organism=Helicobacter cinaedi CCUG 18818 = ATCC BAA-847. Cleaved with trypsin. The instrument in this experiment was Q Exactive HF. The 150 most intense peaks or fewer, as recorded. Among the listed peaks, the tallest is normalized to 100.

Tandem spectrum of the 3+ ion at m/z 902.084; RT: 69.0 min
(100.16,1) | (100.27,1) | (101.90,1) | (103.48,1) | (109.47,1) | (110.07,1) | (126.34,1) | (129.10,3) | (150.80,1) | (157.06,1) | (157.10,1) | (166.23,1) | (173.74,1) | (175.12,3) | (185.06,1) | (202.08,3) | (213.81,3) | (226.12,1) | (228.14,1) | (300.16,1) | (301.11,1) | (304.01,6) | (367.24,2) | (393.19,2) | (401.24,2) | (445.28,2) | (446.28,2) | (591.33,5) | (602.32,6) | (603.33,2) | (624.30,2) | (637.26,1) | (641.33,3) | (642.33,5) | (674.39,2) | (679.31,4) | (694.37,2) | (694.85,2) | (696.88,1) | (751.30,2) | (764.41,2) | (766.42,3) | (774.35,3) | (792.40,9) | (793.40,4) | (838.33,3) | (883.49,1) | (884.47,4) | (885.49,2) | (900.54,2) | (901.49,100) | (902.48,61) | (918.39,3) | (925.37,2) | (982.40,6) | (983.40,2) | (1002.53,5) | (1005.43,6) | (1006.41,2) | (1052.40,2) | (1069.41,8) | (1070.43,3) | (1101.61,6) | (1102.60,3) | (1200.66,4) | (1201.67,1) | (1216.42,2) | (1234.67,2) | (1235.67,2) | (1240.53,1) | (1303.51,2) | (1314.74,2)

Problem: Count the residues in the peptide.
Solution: Length: 26 residues.

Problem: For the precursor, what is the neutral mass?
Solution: 2703.230 Da = 3 × (m/z − 1.00728).

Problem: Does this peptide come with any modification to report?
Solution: Yes, oxidation on M16 and oxidation on M24.

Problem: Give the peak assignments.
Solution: y1 175.12, y3 393.19, y5 637.26, y6 751.30, y7 838.33, y8 925.37, y9 982.40, y10 1069.41, y12 1303.51, b2 202.08, b7 679.31, b8 792.40, b10 1002.53, b11 1101.61, b12 1200.66, b13 1314.74, y9-CH4SO 918.39, y10-CH4SO 1005.43, y10-NH3 1052.40, b2-NH3 185.06, a8 764.41, int. PATAHL 591.33, Imm-H 110.07, y9 13C 983.40

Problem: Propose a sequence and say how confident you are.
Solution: SNPATAHLPIVVNSSM(+15.99)SGSSNEDM(+15.99)AR
ID confidence: 0.99
Alternative assignments: nothing close

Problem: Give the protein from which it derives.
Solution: CheW-like protein (HCCG_01829, A0ABN0BCV4), residues 270 to 295; it is shared, with other genes numbering 1.